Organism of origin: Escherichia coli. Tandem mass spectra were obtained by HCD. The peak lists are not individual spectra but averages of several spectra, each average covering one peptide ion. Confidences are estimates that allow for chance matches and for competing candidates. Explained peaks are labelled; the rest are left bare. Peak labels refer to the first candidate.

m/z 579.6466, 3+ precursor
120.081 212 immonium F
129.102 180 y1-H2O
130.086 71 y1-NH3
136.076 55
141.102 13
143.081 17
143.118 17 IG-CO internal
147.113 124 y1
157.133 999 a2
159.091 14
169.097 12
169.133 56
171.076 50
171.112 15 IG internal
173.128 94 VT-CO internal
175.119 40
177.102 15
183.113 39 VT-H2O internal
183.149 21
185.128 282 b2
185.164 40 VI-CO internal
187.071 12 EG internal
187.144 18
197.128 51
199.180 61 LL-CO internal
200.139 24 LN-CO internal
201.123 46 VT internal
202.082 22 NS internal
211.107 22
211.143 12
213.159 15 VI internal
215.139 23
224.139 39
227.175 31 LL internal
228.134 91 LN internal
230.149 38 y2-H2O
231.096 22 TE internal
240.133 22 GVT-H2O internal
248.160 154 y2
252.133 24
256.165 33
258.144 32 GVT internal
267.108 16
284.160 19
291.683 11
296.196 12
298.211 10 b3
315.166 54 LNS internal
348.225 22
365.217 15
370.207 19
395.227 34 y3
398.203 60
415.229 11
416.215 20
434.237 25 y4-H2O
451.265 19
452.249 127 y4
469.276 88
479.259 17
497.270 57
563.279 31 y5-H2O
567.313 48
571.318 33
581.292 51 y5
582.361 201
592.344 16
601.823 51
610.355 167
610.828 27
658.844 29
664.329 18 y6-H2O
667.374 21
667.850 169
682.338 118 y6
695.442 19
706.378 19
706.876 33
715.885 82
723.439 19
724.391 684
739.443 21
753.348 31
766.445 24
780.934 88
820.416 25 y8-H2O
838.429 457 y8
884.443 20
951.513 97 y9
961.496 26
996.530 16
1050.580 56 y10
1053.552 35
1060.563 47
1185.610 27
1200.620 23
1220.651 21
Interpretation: ALLNSM[Carbamidomethyl]VIGVTEGFTK (85%) or [Carbamidomethyl]-ALLNSMVIGVTEGFTK (10%)
Same sequence; the site is what is uncertain.
PTMs: carbamidomethylation on M6 | Monoisotopic mass: 1735.9179 Da | Cleavages seen: 11 of 15 | Protein match: Large ribosomal subunit protein uL6 (rplF, P0AG55) | Protein positions: 70-85 | Protein's organism: Escherichia coli